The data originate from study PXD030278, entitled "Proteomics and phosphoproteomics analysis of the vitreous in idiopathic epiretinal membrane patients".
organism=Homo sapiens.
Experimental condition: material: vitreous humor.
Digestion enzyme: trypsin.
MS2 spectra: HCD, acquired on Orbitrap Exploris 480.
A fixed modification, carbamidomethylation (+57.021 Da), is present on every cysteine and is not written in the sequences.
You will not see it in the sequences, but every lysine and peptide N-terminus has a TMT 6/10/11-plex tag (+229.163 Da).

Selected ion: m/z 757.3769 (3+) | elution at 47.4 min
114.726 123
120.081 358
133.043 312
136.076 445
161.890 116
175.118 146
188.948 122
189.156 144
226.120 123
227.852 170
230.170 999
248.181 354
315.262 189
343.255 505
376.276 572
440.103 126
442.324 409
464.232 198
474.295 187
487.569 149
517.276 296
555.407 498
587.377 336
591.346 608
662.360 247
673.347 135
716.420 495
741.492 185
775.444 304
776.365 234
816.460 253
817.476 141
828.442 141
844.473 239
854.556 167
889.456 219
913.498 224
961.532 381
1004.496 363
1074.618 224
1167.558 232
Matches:
#1 PFLEQCVYDLCVVGGER - 99%
Mods: only the fixed ones
Precursor mass error: +0.6 ppm
Explained intensity: 42%
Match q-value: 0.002
Fragment matches: {"imm(F)": 120.081, "imm(C(cam))": 133.043, "imm(Y)": 136.076, "y1": 175.118, "intact tag": 230.170, "b2": 474.295, "y5": 517.276, "b3": 587.377, "b4": 716.420, "y7": 776.365, "b5": 844.473, "y8": 889.456, "b6": 1004.496, "y10": 1167.558}